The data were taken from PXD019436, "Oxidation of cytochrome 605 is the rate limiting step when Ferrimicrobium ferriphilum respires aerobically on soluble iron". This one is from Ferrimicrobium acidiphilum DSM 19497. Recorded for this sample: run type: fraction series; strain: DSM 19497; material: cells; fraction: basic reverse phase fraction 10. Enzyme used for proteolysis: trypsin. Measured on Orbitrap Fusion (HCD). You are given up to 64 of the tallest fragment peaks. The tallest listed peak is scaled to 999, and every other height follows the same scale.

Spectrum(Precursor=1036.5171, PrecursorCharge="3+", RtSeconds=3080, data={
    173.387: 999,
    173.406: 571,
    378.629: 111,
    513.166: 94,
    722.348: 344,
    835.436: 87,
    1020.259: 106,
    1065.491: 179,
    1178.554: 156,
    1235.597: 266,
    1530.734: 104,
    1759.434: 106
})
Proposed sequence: IGELLDAELLDSM(ox)ITEIGLDDLPTYADR
ID confidence: 0.60
Peaks accounted for:
722.348 y6
835.436 y7
1065.491 y9
1235.597 y11